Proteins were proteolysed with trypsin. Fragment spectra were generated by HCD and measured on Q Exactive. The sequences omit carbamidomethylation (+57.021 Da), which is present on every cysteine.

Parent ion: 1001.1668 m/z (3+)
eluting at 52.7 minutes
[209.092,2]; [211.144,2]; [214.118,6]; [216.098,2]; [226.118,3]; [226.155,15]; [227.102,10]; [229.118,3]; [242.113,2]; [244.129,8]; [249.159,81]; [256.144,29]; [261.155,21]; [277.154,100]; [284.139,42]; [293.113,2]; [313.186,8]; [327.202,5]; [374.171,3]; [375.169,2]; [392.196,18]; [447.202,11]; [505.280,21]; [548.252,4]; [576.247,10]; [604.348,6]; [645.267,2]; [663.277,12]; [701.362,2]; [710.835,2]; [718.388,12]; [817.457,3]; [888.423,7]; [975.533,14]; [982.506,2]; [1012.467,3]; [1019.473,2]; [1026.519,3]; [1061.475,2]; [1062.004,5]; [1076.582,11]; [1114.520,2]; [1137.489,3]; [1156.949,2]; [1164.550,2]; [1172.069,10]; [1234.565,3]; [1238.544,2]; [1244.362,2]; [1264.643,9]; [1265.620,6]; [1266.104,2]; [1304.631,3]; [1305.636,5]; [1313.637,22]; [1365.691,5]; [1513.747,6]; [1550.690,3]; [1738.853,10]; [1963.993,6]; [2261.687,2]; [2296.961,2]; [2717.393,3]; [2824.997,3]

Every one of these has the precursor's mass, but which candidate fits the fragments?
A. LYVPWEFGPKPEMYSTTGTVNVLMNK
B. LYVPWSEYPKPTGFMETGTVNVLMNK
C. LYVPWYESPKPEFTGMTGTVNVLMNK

Answer: C

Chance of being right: 99%
Matched peaks: 261.16 y2, 392.20 y3, 505.28 y4, 604.35 y5, 718.39 y6, 817.46 y7, 975.53 y9, 1076.58 y10, 1264.64 y12, 1365.69 y13, 1738.85 y16, 1963.99 y18, 982.51 y18^2+, 1172.07 y21^2+, 1313.64 y23^2+, 277.15 b2, 1305.64 b23^2+, 244.13 y2-NH3, 375.17 y3-NH3, 701.36 y6-NH3, 1304.63 y23-H2O^2+, 249.16 a2, 209.09 int(PE-H2O), 214.12 int(VN), 226.16 int(PK), 227.10 int(PE), 256.14 int(PW-CO), 284.14 int(PW), 293.11 int(YE), 313.19 int(SPK), 327.20 int(NVL), 374.17 int(PEF), 447.20 int(PWY), 576.25 int(PWYE), 663.28 int(PWYES)